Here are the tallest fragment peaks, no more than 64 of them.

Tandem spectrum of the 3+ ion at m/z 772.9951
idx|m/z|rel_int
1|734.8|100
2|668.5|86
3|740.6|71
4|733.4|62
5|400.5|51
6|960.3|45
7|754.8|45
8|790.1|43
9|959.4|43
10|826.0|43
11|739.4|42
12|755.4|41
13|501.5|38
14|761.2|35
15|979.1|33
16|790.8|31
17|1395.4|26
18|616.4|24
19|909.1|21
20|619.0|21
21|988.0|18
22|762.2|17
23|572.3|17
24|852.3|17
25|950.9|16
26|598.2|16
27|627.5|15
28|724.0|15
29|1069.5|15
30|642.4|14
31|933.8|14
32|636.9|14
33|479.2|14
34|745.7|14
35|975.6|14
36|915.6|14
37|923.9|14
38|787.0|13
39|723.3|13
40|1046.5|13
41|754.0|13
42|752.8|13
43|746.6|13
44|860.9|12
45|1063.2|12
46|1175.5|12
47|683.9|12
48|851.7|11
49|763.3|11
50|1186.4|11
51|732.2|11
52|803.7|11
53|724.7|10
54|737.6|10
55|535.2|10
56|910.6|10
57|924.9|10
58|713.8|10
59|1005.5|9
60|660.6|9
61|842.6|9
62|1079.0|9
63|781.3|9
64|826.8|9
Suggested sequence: IGIWQYGDIES[+79.9663]DDEDTGPAR, 0.99
Mods: phosphorylation on S11; Theoretical neutral mass: 2315.9584 Da; Share of listed intensity explained: 27%; Cleavages seen: 6 of 19; Protein: Ribonuclease TUDOR 1 (TSN1, Q8VZG7); Location: 965-984; Neutral mass: 2315.963 Da; Residues the ladder does not order: I1-I9, E10-S11, G17-R20
Annotation: 400.5 [y4], 501.5 [y5], 616.4 [y6], 745.7 [y7], 975.6 [y9], 1046.5 [b9], 787.0 [b13^2+], 909.1 [b15^2+], 959.4 [b16^2+], 910.6 [b16-98^2+], 979.1 [b17-18^2+], 1063.2 [b19-18^2+], 842.6 [b14-18^2+ or y8-18], 851.7 [b14^2+ or y15-18^2+], 915.6 [b8-18 or y16-18^2+], 740.6 [precursor-98^3+]

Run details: Sample: Arabidopsis thaliana. Conditions of this sample: strain: Columbia-0; genotype: wild type; time: 10 d growth, 5 min treatment; medium: modified Murashige and Skoog liquid medium with 1% sucrose; extract: soluble fraction, phosphopeptides enriched by TiO2; fraction: SCX fraction 4. The spectra were recorded on LTQ Orbitrap. Fragment masses are of low resolution, good to about 0.5 m/z.